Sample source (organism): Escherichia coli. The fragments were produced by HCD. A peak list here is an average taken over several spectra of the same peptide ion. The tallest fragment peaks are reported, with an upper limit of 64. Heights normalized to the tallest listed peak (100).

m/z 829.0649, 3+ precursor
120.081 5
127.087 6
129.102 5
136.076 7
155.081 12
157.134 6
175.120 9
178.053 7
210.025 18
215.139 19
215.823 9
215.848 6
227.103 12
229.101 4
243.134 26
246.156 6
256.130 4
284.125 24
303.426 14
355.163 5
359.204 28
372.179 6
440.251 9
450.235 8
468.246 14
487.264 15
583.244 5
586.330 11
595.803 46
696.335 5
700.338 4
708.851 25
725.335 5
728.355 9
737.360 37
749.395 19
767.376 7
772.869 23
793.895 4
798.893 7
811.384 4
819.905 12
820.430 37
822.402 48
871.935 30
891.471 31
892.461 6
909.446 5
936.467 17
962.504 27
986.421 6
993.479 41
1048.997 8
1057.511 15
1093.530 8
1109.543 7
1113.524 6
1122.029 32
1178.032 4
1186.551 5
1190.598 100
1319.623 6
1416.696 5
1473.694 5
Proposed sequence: LEEQNEVVAEAIERQQEN[+0.9840]EAR
Confidence: 98%
Modifications: deamidation on N18; Chemical formula: C101H165N31O42; Intensity explained: 31%; Species: Escherichia coli; Residues the ladder does not order: E10-E19
Peak identities:
mz,ion
175.12,y1
215.14,a2
243.13,b2
246.16,y2
372.18,b3
772.87,y13^2
822.40,y14^2
871.94,y15^2
936.47,y16^2
993.48,y17^2
1049.00,y18-NH3^2
1057.51,y18^2
1113.52,y19-NH3^2
1122.03,y19^2
1178.03,y20-NH3^2
1186.55,y20^2
1473.69,y12